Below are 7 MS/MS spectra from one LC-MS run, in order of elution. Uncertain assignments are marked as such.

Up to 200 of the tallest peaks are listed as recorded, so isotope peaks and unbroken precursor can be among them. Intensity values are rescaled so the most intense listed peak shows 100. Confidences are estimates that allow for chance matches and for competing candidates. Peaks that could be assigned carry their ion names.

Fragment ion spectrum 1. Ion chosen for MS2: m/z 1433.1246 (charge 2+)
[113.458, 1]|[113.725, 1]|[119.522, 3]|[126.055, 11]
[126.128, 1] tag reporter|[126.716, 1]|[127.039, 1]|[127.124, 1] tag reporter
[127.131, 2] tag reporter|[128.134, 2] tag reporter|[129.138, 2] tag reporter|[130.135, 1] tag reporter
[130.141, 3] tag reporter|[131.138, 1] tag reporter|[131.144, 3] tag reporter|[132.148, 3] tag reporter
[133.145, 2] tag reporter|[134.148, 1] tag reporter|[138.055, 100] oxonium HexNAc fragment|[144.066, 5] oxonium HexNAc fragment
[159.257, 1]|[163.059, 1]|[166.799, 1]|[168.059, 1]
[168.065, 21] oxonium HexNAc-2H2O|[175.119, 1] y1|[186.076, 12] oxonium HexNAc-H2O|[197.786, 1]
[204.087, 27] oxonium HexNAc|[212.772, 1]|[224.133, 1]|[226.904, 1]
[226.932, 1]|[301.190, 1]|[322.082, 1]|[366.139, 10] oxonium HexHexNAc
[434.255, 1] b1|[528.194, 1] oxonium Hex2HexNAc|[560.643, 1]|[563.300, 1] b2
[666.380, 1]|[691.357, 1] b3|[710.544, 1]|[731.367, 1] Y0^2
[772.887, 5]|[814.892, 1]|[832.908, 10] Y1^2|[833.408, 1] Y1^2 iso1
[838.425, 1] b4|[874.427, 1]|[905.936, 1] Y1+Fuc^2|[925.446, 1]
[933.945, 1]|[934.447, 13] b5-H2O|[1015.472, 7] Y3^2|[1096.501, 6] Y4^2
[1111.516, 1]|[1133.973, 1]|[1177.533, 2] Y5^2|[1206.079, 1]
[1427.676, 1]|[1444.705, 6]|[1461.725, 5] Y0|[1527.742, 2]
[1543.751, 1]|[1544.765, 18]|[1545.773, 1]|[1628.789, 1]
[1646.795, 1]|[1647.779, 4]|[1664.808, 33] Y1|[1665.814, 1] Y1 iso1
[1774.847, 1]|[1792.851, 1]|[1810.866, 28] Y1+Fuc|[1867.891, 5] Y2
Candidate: [TMTpro]-EEQFN[Glycan:HexNAc3Hex4Fuc1]STFR (90%)
Theoretical neutral mass: 2864.2294 Da
Explained intensity: 80%
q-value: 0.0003

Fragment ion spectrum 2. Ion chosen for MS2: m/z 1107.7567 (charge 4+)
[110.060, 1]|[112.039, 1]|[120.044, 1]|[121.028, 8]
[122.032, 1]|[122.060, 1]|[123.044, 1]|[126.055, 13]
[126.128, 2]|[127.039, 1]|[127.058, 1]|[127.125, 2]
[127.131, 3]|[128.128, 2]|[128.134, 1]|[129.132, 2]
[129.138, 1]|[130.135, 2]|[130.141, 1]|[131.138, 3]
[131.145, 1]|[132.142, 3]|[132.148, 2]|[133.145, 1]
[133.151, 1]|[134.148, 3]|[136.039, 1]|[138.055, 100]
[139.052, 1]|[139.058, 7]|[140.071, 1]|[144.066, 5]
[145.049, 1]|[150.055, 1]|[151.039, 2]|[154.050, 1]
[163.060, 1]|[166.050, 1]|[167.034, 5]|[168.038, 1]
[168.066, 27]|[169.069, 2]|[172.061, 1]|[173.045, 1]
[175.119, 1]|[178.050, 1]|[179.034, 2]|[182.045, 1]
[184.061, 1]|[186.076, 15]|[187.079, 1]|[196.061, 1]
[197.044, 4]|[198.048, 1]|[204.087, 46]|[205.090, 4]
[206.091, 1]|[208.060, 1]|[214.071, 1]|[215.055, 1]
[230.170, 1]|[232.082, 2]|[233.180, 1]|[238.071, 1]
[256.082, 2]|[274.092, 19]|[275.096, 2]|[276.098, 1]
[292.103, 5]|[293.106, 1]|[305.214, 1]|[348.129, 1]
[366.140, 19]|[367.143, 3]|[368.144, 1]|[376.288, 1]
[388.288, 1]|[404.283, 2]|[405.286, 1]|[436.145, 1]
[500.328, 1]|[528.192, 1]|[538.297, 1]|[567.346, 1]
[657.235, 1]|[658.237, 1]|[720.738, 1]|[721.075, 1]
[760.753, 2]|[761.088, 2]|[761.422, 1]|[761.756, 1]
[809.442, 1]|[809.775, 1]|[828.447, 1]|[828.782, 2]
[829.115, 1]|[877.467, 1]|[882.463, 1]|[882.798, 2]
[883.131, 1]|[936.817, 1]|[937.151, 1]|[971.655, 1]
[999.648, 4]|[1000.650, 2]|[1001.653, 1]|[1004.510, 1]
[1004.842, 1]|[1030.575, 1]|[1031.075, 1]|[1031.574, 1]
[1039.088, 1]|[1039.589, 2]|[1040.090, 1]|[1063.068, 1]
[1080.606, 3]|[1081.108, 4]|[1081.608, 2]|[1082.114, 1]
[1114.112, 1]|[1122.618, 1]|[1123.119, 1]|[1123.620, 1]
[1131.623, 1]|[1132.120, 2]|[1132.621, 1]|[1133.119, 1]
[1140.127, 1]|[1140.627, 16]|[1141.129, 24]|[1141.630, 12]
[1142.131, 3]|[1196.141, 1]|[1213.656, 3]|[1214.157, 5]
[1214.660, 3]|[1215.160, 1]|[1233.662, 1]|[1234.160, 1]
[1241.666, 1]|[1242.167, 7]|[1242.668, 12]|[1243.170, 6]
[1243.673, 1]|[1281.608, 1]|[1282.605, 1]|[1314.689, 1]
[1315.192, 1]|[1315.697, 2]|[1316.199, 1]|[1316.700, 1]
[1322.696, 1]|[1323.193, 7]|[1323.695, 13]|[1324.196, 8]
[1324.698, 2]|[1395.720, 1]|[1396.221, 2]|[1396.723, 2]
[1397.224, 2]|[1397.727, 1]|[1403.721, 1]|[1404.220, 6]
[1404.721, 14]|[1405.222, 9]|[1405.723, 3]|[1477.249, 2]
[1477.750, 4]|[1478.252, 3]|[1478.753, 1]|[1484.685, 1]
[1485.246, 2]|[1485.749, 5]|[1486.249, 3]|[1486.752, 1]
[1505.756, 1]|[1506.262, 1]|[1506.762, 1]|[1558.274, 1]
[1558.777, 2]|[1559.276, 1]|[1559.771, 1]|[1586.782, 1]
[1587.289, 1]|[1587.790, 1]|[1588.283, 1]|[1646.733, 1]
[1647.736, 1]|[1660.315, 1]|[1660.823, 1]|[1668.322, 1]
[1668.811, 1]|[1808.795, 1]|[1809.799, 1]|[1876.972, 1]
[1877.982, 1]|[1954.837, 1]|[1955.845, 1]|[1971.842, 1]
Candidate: no peptide assigned

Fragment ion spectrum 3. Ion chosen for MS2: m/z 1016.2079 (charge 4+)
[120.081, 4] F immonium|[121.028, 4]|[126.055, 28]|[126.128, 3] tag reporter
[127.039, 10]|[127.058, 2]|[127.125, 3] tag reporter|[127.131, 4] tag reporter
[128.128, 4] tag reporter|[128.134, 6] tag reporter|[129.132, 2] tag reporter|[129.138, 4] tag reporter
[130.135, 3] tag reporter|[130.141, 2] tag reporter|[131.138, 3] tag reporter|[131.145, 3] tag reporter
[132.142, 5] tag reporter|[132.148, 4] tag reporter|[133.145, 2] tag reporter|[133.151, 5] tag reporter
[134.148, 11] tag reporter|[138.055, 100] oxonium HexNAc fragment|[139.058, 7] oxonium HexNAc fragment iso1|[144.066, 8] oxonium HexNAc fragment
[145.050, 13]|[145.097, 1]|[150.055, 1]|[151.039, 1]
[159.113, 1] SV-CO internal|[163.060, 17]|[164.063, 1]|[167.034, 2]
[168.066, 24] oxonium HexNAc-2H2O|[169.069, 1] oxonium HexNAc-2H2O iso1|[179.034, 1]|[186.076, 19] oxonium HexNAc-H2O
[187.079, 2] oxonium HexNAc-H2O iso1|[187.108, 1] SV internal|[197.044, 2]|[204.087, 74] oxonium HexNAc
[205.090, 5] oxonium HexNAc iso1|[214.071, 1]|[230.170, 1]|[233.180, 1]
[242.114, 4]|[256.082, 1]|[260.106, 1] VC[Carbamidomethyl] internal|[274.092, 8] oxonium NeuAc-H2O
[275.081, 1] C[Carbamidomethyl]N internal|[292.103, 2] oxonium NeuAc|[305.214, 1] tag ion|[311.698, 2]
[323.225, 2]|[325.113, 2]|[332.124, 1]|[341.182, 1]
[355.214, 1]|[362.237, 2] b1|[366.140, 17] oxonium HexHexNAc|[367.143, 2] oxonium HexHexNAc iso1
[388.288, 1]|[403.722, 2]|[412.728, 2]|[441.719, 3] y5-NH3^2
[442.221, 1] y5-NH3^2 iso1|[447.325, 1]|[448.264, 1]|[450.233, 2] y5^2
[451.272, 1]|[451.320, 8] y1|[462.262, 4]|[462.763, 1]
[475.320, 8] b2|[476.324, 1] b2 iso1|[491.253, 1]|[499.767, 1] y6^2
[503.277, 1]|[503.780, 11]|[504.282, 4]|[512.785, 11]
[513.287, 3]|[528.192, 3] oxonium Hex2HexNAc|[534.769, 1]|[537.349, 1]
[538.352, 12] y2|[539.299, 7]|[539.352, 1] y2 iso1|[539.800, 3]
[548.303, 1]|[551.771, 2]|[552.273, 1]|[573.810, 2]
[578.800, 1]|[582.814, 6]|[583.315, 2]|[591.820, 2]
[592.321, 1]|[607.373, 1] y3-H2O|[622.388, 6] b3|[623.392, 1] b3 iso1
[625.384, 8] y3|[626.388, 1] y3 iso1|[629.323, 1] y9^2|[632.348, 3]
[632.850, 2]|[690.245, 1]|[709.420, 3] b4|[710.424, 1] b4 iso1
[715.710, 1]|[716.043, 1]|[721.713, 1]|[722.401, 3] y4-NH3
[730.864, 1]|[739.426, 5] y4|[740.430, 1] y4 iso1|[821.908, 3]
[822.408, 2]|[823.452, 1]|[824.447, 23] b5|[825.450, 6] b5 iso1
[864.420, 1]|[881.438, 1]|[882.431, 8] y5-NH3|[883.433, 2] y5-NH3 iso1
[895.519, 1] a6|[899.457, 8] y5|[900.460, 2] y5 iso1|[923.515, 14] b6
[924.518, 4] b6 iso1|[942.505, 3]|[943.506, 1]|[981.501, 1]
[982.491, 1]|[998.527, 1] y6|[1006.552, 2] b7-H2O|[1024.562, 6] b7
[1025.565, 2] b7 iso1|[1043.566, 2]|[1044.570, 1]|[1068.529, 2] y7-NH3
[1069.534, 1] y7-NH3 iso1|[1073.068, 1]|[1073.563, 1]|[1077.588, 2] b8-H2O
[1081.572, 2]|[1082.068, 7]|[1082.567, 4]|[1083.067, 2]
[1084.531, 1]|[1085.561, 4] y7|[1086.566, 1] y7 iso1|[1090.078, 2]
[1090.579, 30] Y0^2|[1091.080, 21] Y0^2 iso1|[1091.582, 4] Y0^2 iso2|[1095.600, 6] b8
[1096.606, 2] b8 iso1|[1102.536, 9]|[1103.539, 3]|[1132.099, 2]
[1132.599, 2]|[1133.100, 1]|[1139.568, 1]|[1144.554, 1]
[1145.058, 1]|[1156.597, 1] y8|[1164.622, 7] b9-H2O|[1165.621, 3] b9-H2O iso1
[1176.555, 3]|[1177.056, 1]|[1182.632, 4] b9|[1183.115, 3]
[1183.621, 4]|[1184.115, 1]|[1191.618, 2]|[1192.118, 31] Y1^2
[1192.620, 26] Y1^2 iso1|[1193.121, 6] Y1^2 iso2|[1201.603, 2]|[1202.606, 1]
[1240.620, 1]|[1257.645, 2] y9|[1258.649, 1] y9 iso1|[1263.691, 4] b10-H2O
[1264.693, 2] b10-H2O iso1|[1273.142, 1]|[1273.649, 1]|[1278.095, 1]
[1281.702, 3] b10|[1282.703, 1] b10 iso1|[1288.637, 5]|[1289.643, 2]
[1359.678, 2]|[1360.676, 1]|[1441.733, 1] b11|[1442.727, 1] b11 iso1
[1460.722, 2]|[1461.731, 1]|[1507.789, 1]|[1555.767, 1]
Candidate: [TMTpro]-GIFSDVTASVC[Carbamidomethyl]NSSK[TMTpro] with an N-glycan of about 1882 Da, composition not settled (90%)

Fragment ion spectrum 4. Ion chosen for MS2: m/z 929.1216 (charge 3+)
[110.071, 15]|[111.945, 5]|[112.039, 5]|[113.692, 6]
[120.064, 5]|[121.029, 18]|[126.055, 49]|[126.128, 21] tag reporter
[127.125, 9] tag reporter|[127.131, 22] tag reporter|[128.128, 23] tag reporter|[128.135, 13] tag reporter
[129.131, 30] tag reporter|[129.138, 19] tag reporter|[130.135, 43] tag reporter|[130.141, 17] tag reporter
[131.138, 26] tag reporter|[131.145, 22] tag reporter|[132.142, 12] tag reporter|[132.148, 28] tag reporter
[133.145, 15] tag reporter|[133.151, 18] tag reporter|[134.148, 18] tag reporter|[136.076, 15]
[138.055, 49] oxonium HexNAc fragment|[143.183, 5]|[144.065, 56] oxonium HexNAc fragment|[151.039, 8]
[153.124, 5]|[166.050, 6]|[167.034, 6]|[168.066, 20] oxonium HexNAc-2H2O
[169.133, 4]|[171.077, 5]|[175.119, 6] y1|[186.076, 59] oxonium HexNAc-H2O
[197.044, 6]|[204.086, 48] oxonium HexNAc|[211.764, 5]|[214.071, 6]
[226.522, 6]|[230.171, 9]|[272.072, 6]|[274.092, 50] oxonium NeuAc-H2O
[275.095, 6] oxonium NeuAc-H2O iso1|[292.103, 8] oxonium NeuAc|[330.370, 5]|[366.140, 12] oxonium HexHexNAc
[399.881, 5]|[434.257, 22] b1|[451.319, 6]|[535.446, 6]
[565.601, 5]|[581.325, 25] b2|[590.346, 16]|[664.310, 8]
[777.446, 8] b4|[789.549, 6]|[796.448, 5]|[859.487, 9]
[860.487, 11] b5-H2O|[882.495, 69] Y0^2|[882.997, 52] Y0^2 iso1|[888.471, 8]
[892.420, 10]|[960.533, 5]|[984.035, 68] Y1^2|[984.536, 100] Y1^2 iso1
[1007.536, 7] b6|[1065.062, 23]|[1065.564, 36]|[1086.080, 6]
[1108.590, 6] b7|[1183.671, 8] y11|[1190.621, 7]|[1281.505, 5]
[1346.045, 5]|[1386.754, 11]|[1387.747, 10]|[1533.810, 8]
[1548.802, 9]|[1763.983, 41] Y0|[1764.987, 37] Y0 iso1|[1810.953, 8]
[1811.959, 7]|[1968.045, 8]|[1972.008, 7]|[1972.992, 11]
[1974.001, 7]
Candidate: [TMTpro]-EFPVTETPLVTAR with O-linked sugar of composition HexNAc2Hex2NeuAc1 (+1021.360 Da); the site is not settled (90%)

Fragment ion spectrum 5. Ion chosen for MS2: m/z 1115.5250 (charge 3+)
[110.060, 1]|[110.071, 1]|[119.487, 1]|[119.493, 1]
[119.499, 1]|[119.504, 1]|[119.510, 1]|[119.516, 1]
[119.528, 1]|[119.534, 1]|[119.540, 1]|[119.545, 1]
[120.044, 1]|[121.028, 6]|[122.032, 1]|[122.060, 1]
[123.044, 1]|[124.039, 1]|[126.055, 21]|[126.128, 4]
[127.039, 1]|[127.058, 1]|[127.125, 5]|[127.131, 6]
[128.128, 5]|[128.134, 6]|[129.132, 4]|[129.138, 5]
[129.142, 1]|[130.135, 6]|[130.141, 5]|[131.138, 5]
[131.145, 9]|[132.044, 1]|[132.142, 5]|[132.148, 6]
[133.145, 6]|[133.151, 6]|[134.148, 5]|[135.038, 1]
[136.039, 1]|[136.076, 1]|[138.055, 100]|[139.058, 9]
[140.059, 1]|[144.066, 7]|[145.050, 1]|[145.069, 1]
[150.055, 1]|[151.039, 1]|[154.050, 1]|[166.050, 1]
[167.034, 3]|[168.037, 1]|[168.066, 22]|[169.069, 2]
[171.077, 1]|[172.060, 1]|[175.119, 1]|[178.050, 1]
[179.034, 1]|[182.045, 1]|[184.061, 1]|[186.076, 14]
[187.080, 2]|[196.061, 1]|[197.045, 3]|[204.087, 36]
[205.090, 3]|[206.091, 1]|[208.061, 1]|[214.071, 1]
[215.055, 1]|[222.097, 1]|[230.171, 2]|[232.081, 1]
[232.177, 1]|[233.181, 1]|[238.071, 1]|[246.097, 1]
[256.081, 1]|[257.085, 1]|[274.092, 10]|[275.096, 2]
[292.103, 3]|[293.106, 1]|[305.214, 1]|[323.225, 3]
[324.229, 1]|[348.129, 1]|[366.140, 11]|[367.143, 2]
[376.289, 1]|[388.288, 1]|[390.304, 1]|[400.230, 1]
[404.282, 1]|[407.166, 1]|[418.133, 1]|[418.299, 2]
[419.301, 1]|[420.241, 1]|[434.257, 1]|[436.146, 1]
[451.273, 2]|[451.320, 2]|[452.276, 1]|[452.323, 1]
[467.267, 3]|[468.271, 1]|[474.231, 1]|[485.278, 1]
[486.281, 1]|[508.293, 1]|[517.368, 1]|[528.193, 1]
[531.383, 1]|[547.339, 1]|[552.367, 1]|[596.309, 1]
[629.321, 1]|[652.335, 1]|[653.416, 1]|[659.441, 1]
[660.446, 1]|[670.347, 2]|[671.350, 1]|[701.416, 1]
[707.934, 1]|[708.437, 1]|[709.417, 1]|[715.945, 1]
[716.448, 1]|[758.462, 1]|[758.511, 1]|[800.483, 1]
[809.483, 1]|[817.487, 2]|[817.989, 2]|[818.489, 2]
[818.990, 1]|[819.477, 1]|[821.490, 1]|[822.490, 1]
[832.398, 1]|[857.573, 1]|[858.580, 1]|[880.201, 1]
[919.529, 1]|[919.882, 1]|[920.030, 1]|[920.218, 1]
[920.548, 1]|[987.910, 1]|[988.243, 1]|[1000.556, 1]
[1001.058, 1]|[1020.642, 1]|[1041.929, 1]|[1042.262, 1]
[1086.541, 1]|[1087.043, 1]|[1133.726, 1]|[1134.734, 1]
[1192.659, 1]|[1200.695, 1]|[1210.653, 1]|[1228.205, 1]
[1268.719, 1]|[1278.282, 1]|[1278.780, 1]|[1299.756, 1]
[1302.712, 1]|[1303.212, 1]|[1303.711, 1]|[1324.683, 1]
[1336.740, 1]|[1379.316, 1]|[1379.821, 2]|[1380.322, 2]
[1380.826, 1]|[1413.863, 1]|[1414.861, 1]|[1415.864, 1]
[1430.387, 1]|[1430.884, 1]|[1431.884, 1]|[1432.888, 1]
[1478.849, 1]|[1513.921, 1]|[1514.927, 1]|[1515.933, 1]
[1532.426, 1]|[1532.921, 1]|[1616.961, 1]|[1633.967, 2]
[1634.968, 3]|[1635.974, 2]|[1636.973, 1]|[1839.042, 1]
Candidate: unknown

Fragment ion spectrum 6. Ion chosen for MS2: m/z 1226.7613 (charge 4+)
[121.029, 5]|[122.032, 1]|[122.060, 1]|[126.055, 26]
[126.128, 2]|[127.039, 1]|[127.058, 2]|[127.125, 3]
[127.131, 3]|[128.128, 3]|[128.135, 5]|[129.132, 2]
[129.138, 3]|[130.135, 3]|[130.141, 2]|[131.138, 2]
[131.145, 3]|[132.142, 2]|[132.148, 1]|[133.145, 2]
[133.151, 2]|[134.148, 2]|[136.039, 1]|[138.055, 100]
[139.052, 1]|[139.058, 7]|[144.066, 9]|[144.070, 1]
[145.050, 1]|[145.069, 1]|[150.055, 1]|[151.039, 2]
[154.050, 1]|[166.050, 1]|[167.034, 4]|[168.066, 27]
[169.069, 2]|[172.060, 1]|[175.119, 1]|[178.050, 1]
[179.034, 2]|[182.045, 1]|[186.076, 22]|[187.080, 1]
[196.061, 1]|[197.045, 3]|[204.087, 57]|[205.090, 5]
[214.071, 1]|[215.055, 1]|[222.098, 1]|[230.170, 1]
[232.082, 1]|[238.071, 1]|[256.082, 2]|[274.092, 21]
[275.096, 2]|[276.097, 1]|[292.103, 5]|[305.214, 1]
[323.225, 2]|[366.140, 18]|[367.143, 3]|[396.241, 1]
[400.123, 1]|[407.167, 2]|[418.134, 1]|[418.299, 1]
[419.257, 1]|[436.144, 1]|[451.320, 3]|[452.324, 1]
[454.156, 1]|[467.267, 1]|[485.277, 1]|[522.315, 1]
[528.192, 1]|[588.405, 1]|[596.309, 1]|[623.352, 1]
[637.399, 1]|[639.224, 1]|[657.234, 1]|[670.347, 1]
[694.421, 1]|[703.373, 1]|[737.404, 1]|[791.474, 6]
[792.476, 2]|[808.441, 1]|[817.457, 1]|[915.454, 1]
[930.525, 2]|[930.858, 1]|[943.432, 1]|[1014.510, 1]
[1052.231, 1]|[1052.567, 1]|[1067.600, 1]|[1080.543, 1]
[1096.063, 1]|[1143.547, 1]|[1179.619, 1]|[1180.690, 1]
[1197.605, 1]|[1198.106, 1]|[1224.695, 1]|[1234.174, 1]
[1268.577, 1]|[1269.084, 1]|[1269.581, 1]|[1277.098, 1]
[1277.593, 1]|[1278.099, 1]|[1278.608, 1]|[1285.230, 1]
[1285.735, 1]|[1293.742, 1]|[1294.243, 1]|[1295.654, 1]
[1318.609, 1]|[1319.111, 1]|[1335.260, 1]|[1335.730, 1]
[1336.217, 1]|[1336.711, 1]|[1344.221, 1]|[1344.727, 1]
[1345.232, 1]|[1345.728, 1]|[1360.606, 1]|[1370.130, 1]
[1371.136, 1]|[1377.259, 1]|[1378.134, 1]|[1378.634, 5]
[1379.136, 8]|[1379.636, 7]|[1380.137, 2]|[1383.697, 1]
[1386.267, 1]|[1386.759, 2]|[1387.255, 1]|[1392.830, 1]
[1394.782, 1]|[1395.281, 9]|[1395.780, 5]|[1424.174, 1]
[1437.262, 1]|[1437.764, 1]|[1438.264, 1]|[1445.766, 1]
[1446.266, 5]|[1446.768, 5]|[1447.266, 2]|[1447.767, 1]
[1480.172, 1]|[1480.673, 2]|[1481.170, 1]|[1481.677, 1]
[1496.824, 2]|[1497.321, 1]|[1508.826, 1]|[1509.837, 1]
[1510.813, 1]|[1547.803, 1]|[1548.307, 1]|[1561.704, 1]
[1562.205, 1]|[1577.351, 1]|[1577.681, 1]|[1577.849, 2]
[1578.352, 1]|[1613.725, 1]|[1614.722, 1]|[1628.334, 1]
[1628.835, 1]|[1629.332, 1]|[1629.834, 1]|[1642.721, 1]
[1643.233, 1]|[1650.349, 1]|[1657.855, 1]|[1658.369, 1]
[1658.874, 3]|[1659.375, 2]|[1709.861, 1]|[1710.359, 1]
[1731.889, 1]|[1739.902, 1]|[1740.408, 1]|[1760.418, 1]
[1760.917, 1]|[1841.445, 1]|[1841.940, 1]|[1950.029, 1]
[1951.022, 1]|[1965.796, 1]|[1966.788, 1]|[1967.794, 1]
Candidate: unassigned

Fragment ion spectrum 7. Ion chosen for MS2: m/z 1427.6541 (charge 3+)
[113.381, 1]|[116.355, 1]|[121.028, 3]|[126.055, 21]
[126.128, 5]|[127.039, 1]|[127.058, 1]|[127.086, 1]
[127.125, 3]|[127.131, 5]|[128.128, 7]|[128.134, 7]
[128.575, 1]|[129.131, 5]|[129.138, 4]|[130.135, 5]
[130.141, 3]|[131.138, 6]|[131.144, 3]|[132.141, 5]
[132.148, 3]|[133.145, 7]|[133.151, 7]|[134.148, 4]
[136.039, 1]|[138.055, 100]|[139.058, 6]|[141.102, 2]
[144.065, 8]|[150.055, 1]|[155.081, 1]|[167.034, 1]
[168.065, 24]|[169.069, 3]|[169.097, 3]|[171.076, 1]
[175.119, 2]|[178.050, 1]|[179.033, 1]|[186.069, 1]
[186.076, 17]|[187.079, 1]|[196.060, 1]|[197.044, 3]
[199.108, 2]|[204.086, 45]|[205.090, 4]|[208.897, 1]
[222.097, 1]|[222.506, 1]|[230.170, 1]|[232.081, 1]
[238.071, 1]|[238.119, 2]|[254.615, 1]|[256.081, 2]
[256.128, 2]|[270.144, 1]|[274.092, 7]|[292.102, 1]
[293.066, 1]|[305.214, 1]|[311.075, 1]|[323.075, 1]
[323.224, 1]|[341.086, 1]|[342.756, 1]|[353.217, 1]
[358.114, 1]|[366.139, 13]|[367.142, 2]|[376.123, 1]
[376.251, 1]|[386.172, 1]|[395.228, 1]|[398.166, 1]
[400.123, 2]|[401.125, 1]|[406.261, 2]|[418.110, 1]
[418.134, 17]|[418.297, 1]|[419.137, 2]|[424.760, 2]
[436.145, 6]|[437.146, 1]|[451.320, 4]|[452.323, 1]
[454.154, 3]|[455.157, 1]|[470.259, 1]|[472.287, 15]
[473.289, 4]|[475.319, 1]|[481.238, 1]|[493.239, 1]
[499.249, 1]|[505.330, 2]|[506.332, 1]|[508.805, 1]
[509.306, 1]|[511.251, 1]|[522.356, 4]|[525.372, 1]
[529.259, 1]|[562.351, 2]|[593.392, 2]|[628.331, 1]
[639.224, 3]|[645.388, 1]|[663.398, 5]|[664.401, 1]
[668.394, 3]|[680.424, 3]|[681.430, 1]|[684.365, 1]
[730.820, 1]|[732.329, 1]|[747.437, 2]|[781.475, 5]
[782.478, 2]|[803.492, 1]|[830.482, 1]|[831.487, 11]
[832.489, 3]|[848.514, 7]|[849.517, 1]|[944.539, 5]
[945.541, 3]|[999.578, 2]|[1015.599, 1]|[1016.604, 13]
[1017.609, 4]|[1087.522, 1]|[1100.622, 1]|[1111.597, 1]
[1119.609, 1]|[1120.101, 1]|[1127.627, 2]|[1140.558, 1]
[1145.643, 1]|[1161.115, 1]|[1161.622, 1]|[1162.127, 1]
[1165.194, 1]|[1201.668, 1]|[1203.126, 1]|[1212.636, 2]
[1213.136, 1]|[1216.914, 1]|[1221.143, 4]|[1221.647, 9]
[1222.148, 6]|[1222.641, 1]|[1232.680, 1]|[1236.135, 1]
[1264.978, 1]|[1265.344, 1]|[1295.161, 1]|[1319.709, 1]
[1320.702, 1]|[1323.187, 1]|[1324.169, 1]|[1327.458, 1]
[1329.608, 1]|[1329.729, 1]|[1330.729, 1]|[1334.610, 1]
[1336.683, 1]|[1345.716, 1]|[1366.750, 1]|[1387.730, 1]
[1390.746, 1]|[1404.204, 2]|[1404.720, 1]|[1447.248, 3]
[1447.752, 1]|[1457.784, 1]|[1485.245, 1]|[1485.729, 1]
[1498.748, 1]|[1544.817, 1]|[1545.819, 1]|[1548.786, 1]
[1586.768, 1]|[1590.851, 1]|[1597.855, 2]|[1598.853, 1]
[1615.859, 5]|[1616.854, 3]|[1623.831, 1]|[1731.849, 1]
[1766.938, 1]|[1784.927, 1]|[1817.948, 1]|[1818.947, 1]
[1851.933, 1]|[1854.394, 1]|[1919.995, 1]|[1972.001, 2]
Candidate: unassigned

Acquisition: Species sampled: Homo sapiens. Glycoproteomic profiling of human aortic valve leaflets to study extracellular matrix and proteoglycan (hyalectan) remodeling in calcific aortic valve disease. Control valves from transplant donors were compared with noncalcified and calcified regions of diseased valves, multiplexed by TMTpro labelling with a pooled reference channel. Recorded for this sample: material: aortic valve leaflet; extract: guanidine HCl extract, glycopeptide enriched (HILIC-Z); multiplexed groups: control valve, noncalcified and calcified regions of diseased valve, pooled reference. Protein digestion was performed with trypsin. The spectra come from Orbitrap Ascend, and fragmentation was by HCD.